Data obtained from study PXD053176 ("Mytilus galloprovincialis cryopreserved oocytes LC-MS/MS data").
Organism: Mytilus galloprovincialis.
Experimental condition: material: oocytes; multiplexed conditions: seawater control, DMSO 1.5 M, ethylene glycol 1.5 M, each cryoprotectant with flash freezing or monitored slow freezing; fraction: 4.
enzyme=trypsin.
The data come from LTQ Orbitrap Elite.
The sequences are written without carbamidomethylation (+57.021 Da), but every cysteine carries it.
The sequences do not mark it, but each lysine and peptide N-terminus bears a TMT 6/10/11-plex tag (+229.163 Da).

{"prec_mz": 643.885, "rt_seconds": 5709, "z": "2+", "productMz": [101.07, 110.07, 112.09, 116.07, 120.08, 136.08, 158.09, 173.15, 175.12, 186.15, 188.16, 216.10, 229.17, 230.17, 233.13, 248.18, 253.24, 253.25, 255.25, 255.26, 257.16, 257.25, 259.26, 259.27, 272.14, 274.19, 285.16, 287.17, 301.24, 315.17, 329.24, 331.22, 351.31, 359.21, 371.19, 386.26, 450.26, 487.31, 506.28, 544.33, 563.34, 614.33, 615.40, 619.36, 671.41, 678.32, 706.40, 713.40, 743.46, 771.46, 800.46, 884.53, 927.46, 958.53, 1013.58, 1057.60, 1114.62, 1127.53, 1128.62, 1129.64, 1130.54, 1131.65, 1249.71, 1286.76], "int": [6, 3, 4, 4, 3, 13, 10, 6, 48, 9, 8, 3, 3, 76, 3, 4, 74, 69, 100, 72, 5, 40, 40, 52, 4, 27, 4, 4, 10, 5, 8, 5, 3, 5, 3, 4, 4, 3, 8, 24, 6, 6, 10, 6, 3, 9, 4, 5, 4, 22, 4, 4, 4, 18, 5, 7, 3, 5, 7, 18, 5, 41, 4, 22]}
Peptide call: VGTGVQLEVR
Reliability: 99%
Chemical formula: C53[13C]4H100N15[15N]O17 | Monoisotopic mass: 1285.7557 Da | Explained intensity: 30% | Bond coverage: 7 of 9 | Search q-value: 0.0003 | Source protein: Aminomethyltransferase (MGAL_10B086367, A0A8B6FVJ7) | Species: Mytilus galloprovincialis | Precursor neutral mass: 1285.755 Da
What each peak is:
  101.07 immonium Q
  112.09 immonium R-NH3
  158.09 y1-NH3
  175.12 y1
  230.17 intact tag
  257.16 y2-NH3
  274.19 y2
  301.24 a1
  329.24 b1
  386.26 b2
  487.31 b3
  544.33 b4
  743.46 a6
  771.46 b6
  800.46 y7
  958.53 y9
  1013.58 b8
  1286.76 prec